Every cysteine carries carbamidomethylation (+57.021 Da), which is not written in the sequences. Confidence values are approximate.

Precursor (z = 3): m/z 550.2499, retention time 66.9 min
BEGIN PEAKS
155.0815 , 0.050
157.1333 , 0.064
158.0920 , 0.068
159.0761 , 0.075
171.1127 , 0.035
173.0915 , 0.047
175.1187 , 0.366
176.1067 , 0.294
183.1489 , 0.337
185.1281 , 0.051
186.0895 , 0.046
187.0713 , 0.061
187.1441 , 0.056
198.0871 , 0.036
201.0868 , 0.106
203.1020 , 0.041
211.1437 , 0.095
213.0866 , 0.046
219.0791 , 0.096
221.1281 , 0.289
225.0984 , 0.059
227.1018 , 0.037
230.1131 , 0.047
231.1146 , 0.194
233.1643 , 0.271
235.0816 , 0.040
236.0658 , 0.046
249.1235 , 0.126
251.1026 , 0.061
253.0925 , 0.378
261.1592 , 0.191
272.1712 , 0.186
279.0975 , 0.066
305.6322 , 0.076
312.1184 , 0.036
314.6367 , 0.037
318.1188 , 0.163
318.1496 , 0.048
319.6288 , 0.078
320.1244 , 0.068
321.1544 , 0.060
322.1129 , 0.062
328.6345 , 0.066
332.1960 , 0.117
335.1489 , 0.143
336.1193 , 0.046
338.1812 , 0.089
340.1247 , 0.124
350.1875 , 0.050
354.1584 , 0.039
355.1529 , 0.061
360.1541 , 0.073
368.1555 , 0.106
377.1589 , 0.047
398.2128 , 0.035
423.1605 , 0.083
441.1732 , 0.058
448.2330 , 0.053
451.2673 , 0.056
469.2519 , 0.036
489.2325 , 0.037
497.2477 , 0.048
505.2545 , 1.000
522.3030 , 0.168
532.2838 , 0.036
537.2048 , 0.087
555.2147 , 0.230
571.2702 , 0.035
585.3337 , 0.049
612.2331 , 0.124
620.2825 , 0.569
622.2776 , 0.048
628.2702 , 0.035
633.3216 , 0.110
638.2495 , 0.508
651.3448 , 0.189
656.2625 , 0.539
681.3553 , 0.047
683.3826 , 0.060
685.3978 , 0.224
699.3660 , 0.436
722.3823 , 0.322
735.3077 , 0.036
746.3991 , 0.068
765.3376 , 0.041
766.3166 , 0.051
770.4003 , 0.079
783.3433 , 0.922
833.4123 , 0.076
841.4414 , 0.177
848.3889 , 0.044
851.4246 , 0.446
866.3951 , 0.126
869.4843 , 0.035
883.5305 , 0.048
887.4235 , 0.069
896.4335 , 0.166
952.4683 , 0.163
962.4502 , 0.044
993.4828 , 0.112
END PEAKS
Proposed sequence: DHSTNTPIYDGICR (0.99)
Elemental formula: C68H105N21O25S
Calculated mass: 1647.7311 Da
Error: -2.0 ppm
Matched intensity: 53%
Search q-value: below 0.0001
Organism: Ruegeria pomeroyi
Ion assignments:
mz,ion
505.2545,y4
783.3433,y6
620.2825,y5
656.2625,b6
638.2495,b6-H2O
253.0925,b2
175.1187,y1
183.1489,internal PI-CO
555.2147,b5
896.4335,y7
318.1188,y2-NH3
335.1489,y2
866.3951,b8
340.1247,b3
993.4828,y8
368.1555,b7-H2O(2+)
211.1437,internal PI
537.2048,b5-H2O
423.1605,b4-H2O
319.6288,b6-H2O(2+)
320.1244,b6-NH3(2+)
158.0920,y1-NH3
328.6345,b6(2+)
279.0975,internal YD
322.1129,b3-H2O
251.1026,internal YD-CO
225.0984,a2
441.1732,b4
448.2330,y3
766.3166,y6-NH3
497.2477,y8(2+)
377.1589,b7(2+)
336.1193,internal YDG
848.3889,b8-H2O
765.3376,y6-H2O
235.0816,b2-H2O
489.2325,internal PIYD
735.3077,b7-H2O
171.1127,internal GI
628.2702,a6

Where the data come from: Organisms in this study: Alteromonas macleodii and Ruegeria pomeroyi DSS-3. Recorded for this sample: strain: DSS-3; material: cells; medium: acetate. Proteins were proteolysed with trypsin. Recorded on Orbitrap Fusion.